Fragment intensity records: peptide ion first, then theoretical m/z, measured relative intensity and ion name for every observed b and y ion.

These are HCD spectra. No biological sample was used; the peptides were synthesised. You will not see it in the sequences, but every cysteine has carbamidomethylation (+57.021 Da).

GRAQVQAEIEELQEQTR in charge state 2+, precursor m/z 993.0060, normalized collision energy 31
175.119;100 [y1+] 404.225;75 [y3+] 640.353;25 [b6+] 774.410;50 [y6+] 840.432;75 [b8+] 903.453;50 [y7+] 953.516;25 [b9+] 1032.496;50 [y8+]
1082.559;75 [b10+] 1145.580;75 [y9+] 1211.601;75 [b11+] 1274.622;50 [y10+] 1324.686;50 [b12+] 1345.659;75 [y11+] 1452.744;50 [b13+] 1473.718;75 [y12+]
1572.786;50 [y13+] 1581.787;50 [b14+] 1771.882;25 [y15+]

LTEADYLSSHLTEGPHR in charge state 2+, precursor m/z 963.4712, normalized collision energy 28
175.119;23 [y1+] 215.139;8 [b2+] 312.178;4 [y2+] 344.182;8 [b3+] 409.231;12 [y3+] 415.219;7 [b4+] 466.252;63 [y4+] 530.246;15 [b5+]
560.778;6 [y10++] 595.295;17 [y5+] 617.320;5 [y11++] 693.309;20 [b6+] 696.342;45 [y6+] 698.852;31 [y12++] 756.365;14 [y13++] 791.884;21 [y14++]
806.393;10 [b7+] 809.426;37 [y7+] 856.405;26 [y15++] 906.929;16 [y16++] 946.485;42 [y8+] 1033.517;46 [y9+] 1117.516;14 [b10+] 1120.549;100 [y10+]
1230.600;17 [b11+] 1233.633;42 [y11+] 1331.648;6 [b12+] 1396.697;22 [y12+] 1460.690;12 [b13+] 1511.724;19 [y13+] 1582.761;8 [y14+] 1711.803;5 [y15+]
1751.823;5 [b16+]

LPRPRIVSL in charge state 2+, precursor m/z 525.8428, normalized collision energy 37
132.102;35 [y1+] 211.144;3 [b2+] 219.134;38 [y2+] 310.703;10 [b5++] 367.245;8 [b3+] 416.779;4 [b7++] 420.774;3 [y7++] 460.295;6 [b8++]
469.301;100 [y8++] 684.440;22 [y6+] 937.594;2 [y8+]

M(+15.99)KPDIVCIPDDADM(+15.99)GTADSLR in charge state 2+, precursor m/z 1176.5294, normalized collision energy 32
175.119;11 [y1+] 276.138;35 [b2+] 288.203;3 [y2+] 373.190;8 [b3+] 375.235;39 [y3+] 488.217;12 [b4+] 490.262;3 [y4+] 561.299;6 [y5+]
601.301;15 [b5+] 662.347;3 [y6+] 690.291;3 [y13++] 700.370;16 [b6+] 719.368;6 [y7+] 860.400;9 [b7+] 866.404;18 [y8+] 973.485;24 [b8+]
981.431;3 [y9+] 990.438;2 [y18++] 1038.964;13 [y19++] 1052.468;17 [y10+] 1103.012;3 [y20++] 1167.495;19 [y11+] 1282.522;5 [y12+] 1300.591;5 [b11+]
1379.574;100 [y13+] 1486.655;4 [b13+] 1492.658;13 [y14+] 1652.689;20 [y15+] 1751.757;10 [y16+] 1979.869;2 [y18+]

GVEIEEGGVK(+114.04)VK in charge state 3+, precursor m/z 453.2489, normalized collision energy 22
147.113;10 [y1+] 157.097;53 [b2+] 244.663;2 [y3++] 246.181;15 [y2+] 286.140;16 [b3+] 294.197;4 [y4++] 322.708;5 [y5++] 351.219;9 [y6++]
399.224;4 [b4+] 415.740;6 [y7++] 480.261;23 [y8++] 488.319;40 [y3+] 528.266;4 [b5+] 536.803;40 [y9++] 587.388;8 [y4+] 601.325;100 [y10++]
644.409;15 [y5+] 657.309;1 [b6+] 701.430;39 [y6+] 714.330;4 [b7+] 771.352;7 [b8+] 830.473;31 [y7+] 959.516;27 [y8+]

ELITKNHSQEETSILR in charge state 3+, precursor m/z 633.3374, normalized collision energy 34
175.119;49 [y1+] 243.134;84 [b2+] 288.203;17 [y2+] 295.187;1 [y5++] 356.218;5 [b3+] 401.287;13 [y3+] 418.735;3 [b7++] 462.251;4 [b8++]
488.319;37 [y4+] 526.280;2 [b9++] 589.367;65 [y5+] 590.801;2 [b10++] 600.304;33 [y10++] 655.323;1 [b11++] 657.326;39 [y11++] 699.404;3 [b6+]
718.409;60 [y6+] 721.373;35 [y12++] 749.363;1 [b13++] 771.897;100 [y13++] 828.439;49 [y14++] 836.462;2 [b7+] 847.452;66 [y7+] 884.981;3 [y15++]
923.495;1 [b8+] 975.511;42 [y8+] 1051.553;1 [b9+] 1062.543;66 [y9+] 1199.601;26 [y10+] 1313.644;13 [y11+]

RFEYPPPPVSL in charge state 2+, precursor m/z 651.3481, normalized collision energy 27
132.102;8 [y1+] 219.134;43 [y2+] 347.171;80 [b5++] 395.698;100 [b6++] 415.255;5 [y4+] 433.219;7 [b3+] 444.224;62 [b7++] 492.751;34 [b8++]
512.308;18 [y5+] 542.285;9 [b9++] 585.801;10 [b10++] 596.283;56 [b4+] 609.361;12 [y6+] 693.336;22 [b5+] 706.413;21 [y7+] 790.388;22 [b6+]
887.441;8 [b7+] 1083.562;51 [b9+] 1170.594;5 [b10+]

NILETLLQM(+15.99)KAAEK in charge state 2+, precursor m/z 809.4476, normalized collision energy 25
228.134;67 [b2+] 695.884;100 [y12++] 821.419;33 [y7+] 934.503;67 [y8+] 1148.634;33 [y10+] 1277.677;33 [y11+]